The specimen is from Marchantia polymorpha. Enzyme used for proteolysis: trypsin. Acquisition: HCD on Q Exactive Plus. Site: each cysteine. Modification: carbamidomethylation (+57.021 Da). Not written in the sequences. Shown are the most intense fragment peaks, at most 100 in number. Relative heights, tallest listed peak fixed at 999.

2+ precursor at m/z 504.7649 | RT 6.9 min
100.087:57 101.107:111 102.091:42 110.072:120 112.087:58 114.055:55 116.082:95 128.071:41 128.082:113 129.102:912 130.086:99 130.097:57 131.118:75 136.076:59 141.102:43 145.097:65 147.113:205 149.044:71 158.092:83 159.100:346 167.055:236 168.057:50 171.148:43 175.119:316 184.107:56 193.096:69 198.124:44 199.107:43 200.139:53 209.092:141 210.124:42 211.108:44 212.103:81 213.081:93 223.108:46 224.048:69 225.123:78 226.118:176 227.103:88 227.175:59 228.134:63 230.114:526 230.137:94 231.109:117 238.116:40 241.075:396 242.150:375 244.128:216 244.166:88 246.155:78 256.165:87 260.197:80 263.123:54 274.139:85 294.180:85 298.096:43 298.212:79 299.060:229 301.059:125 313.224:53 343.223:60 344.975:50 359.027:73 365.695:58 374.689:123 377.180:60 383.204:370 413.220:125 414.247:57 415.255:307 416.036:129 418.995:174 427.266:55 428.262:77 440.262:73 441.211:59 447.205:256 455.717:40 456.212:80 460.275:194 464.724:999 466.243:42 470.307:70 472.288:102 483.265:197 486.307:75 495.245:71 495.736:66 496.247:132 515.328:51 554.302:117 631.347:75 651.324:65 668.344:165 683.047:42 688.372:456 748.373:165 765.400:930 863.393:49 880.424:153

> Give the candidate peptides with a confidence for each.
KDPNAPRPN
P(correct): 99%
Other possibilities: -

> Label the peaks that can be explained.
101.107 is a1, 112.087 is imm(R-NH3), 212.103 is y2-H2O, 226.118 is b2-H2O, 227.103 is b2-NH3, 230.114 is y2, 244.128 is b2, 374.689 is y7-NH3^2+, 383.204 is y7^2+, 466.243 is y4-NH3, 483.265 is y4, 496.247 is parent-NH3^2+, 554.302 is y5, 651.324 is y6-NH3, 668.344 is y6, 748.373 is y7-NH3, 765.400 is y7, 863.393 is y8-NH3, 880.424 is y8

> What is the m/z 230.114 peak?
That's y2 at m/z 230.114, in other words the last 2 residues (PN), charge 1+.